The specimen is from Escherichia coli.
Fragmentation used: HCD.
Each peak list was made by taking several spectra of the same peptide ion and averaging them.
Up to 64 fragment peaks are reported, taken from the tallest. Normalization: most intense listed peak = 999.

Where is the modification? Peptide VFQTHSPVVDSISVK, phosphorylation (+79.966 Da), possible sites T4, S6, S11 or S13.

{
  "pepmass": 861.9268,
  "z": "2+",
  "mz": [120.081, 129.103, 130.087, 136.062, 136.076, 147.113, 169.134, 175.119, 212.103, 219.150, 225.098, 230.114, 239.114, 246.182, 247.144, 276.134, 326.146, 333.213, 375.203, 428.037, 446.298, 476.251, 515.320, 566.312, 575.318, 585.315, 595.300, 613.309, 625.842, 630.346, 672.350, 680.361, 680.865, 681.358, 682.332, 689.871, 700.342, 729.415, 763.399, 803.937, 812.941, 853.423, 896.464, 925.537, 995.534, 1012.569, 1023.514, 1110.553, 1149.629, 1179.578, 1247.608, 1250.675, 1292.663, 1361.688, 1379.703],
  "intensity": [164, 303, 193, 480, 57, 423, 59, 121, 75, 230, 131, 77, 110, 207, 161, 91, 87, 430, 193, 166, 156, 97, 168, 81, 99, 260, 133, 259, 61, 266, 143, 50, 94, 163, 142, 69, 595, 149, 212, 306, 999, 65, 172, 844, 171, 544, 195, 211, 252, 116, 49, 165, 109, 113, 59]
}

The modification is located at S11, i.e. VFQTHSPVVDS[+79.9663]ISVK. The ion evidence from y3 at 333.213 and y4 at 446.298 matches a modified S11 and not a modification on S13. S11, not S6, is consistent with b6 at 700.342, b8 at 896.464 and y9 at 1023.514. The fragment evidence, b5 at 613.309, b6 at 700.342 and b10 at 1110.553, agrees with S11 but not with T4.

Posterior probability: 0.99
Interpreted peaks:
m/z 147.113: y1
m/z 246.182: y2
m/z 333.213: y3
m/z 446.298: y4
m/z 1023.514: y9
m/z 1247.608: y11
m/z 247.144: b2
m/z 375.203: b3
m/z 476.251: b4
m/z 613.309: b5
m/z 700.342: b6
m/z 896.464: b8
m/z 995.534: b9
m/z 1110.553: b10
m/z 129.103: y1-H2O
m/z 130.087: y1-NH3
m/z 515.320: y5-H3PO4
m/z 630.346: y6-H3PO4
m/z 729.415: y7-H3PO4
m/z 925.537: y9-H3PO4
m/z 1012.569: y10-H3PO4
m/z 1149.629: y11-H3PO4
m/z 575.318: y11-H3PO4^2
m/z 1250.675: y12-H3PO4
m/z 625.842: y12-H3PO4^2
m/z 689.871: y13-H3PO4^2
m/z 763.399: y14-H3PO4^2
m/z 595.300: b5-H2O
m/z 682.332: b6-H2O
m/z 1179.578: b11-H3PO4
m/z 1292.663: b12-H3PO4
m/z 1379.703: b13-H3PO4
m/z 219.150: a2
m/z 585.315: a5
m/z 672.350: a6
m/z 812.941: p-H3PO4^2
m/z 853.423: p-NH3^2
m/z 212.103: int QT-H2O
m/z 225.098: int HS
m/z 230.114: int QT
m/z 239.114: int TH
m/z 276.134: int FQ
m/z 326.146: int THS
m/z 120.081: Imm-F